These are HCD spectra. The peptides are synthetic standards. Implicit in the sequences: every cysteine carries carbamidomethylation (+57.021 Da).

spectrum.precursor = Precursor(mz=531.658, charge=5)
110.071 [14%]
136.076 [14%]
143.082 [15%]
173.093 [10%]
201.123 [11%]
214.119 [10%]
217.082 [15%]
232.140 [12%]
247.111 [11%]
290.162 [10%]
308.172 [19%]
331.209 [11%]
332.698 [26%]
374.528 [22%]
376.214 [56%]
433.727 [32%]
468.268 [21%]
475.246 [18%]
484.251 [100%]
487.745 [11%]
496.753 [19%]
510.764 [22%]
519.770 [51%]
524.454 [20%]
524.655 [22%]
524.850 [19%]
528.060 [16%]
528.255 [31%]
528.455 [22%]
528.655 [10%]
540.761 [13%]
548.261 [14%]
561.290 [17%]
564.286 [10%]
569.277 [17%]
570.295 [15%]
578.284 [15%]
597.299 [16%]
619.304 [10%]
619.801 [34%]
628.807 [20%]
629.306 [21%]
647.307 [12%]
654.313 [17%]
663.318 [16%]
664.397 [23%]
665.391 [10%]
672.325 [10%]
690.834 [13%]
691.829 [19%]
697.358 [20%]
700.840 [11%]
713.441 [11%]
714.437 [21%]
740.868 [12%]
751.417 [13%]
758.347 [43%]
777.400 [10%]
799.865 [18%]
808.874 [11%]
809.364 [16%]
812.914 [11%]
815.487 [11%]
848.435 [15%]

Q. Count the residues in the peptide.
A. The peptide is 25 residues long.

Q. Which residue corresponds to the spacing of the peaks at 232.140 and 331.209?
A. With a residue mass of 99.068, valine (V) matches the gap of 99.069.

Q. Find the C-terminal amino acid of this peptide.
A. Residue: arginine (R).

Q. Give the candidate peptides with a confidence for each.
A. GIHPYHSLSYTSGDTATDSPVHVGR
Match probability: 99%
Also possible: none in contention

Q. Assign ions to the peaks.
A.
232.14: y2
331.21: y3
468.27: y4
332.70: y6++
751.42: y7
376.21: y7++
433.73: y8++
484.25: y9++
519.77: y10++
570.30: y11++
308.17: b3
496.75: b9++
578.28: b10++
628.81: b11++
672.33: b12++
700.84: b13++
758.35: b14++
808.87: b15++
848.44: y8-H2O
475.25: y9-H2O++
510.76: y10-H2O++
561.29: y11-H2O++
647.31: y13-H2O++
690.83: y14-H2O++
290.16: b3-H2O
487.75: b9-H2O++
569.28: b10-H2O++
619.80: b11-H2O++
663.32: b12-H2O++
691.83: b13-H2O++
799.87: b15-H2O++
528.06: parent-H2O^5
528.26: parent-NH3^5
173.09: internal TA
201.12: internal SL
217.08: internal DT
110.07: immonium H
136.08: immonium Y
528.46: parent-NH3^5 isotope
528.66: parent-NH3^5 2nd isotope
629.31: b11++ isotope

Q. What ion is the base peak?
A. m/z 484.251 corresponds to y9++, i.e. the last 9 residues (TDSPVHVGR), charge 2+.

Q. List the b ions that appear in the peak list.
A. b3, b9, b10, b11, b12, b13, b14 and b15.

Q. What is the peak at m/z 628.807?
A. Identity of m/z 628.807: b11++ - the first 11 residues (GIHPYHSLSYT), charge 2+.

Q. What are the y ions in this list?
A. y2, y3, y4, y6, y7, y8, y9, y10 and y11.